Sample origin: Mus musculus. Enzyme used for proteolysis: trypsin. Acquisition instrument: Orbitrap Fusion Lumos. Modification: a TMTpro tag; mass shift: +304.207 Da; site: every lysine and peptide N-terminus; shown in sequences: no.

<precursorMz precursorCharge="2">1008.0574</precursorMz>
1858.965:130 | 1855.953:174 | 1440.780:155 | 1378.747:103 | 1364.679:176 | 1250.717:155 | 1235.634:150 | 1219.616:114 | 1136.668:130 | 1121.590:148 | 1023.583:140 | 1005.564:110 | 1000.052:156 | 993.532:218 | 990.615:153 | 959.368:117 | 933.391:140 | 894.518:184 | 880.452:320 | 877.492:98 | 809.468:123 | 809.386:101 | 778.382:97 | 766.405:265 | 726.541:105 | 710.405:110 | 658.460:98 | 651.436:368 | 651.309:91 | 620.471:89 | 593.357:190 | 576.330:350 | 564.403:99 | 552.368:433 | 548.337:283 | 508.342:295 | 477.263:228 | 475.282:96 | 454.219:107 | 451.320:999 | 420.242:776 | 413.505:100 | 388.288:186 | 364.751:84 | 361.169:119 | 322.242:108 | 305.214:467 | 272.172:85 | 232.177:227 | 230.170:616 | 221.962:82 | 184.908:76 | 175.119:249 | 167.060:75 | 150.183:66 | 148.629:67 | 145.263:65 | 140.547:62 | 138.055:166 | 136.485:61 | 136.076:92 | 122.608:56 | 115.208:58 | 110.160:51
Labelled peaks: 451.320 y1 +K | 552.368 y2 +T | 651.436 y3 +V | 894.518 y5 +NE | 420.242 b1 +D | 477.263 b2 +G | 576.330 b3 +V | 766.405 b4 +W[Trp->Kynurenin] | 880.452 b5 +N | 993.532 b6 +L | 1121.590 b7 +Q | 1235.634 b8 +N | 1364.679 b9 +E | 877.492 y5-17 | 548.337 a3 | 305.214 cleaved tag
Matches:
#1 DGVW[Trp->Kynurenin]NLQNEVTK [0.90]
Modifications: oxidation to kynurenine on W4 | Bonds covered: 11 of 11 | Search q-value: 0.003 | From protein: Pre-mRNA-processing-splicing factor 8 (Prpf8, Q99PV0) | Observed mass: 2014.100 Da | Order taken from the database: none